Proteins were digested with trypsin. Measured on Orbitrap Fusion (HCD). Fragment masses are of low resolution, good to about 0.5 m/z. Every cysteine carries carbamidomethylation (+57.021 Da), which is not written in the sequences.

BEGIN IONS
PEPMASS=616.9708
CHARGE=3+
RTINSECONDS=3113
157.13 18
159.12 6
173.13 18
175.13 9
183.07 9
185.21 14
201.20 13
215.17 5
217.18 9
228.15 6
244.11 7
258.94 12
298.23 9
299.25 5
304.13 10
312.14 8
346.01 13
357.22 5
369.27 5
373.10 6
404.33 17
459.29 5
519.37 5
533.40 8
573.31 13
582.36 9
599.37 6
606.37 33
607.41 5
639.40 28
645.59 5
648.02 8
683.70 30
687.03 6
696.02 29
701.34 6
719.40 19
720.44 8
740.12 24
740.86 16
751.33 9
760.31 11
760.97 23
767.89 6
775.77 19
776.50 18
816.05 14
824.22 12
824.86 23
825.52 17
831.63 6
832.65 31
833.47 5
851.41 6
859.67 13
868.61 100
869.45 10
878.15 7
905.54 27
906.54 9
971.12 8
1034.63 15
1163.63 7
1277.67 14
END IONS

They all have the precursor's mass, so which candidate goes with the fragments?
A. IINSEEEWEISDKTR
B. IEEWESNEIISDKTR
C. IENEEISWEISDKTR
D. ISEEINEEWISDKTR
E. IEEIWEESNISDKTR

Answer: D (ISEEINEEWISDKTR). Matched b and y fragment ions: 10 for A, 9 for B, 9 for C, 18 for D and 8 for E.

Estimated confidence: high, 99%
Matched peaks: y14^2 (868.61) | y5 (606.37) | y11^2 (696.02) | y10^2 (639.40) | y7 (905.54) | y13^2 (824.86) | y6 (719.40) | y1-18 (157.13) | a2 (173.13) | y3 (404.33) | y8 (1034.63) | y13-18^2 (816.05) | y10 (1277.67) | b2 (201.20) | y14-18^2 (859.67) | y9-18^2 or y14-18^3 (573.31) | y12^2 (760.31) | y9^2 (582.36) | b2-18 (183.07) | y1 (175.13) | y7 M+1 (906.54) | b3-18 (312.14) | y6 M+1 (720.44) | y9 (1163.63) | immonium W (159.12) | y11-18^2 (687.03) | b4 (459.29) | y4 (519.37) | y5 M+1 (607.41)